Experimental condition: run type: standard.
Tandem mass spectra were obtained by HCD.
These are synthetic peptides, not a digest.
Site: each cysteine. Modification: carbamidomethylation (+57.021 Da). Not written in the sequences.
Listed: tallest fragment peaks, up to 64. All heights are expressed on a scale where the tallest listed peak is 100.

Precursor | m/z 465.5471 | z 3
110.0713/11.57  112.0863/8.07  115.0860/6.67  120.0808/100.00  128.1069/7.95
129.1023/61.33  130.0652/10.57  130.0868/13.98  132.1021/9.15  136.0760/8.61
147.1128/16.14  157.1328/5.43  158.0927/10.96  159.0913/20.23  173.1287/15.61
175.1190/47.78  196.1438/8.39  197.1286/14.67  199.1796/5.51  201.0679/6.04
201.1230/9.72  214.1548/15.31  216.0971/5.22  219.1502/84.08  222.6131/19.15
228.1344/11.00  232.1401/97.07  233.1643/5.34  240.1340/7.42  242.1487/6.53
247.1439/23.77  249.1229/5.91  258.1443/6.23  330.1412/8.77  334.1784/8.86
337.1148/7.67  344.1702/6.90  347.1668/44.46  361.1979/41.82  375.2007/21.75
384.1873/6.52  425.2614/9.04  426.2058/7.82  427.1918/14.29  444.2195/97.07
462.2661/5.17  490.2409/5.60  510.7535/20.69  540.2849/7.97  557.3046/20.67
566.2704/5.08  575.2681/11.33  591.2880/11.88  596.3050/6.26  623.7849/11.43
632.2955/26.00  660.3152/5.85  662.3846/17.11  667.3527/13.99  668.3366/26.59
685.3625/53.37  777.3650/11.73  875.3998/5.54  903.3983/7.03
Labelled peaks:
ion	m/z
y1 +R	175.12
y2 +W	361.20
y3 +E	490.24
y4 +T	591.29
y5 +W	777.37
y7^2 +SR	510.75
y9^2 +NE	632.30
y1-17	158.09
y2-17	344.17
y8-18^2	566.27
y9-17^2	623.78
imm(R-17)	112.09
imm(W)	159.09
Proposed sequence: MNESRWTEWR - near certain
Modifications: none
Calculated mass: 1393.6197 Da
Intensity explained: 18%
Cleavages seen: 7 of 9
Observed mass: 1393.619 Da
Order not fixed by the main ion series: N2-E3, S4-R5